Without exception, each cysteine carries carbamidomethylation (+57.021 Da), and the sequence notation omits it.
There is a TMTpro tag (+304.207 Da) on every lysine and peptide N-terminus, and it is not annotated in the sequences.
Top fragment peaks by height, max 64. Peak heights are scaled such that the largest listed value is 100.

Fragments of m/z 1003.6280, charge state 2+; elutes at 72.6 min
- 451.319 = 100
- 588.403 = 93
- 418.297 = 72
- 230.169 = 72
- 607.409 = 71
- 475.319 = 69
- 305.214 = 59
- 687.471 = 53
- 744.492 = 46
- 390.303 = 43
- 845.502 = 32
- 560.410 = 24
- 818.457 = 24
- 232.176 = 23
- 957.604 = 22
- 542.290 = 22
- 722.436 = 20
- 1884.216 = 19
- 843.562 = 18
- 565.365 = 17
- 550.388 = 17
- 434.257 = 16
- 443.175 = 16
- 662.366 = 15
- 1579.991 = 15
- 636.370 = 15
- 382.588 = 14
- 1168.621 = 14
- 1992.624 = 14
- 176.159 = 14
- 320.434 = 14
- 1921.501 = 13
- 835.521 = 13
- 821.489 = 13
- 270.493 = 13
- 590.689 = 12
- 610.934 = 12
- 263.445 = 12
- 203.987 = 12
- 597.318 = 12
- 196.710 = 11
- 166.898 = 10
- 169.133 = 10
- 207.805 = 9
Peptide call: LGLVGVNLTLDGVK (high)
Molecular formula: C79[13C]14H162N18[15N]4O25 | Theoretical neutral mass: 2005.2433 Da | Matched intensity: 59% | Protein's organism: Homo sapiens
Interpreted peaks:
- y1, 451.319
- y2, 550.388
- y3, 607.409
- y4, 722.436
- y5, 835.521
- b1, 418.297
- b2, 475.319
- b3, 588.403
- b4, 687.471
- b5, 744.492
- b6, 843.562
- b7, 957.604
- a1, 390.303
- a3, 560.410
- tag ion, 305.214

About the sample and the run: The sample analysed here came from Homo sapiens. Sample conditions: strain: IMR-90; material: lung fibroblast culture supernatant (secretome); method: TMT multiplexed, Orbitrap Fusion Lumos; extract: tryptic peptides. Digestion enzyme: trypsin.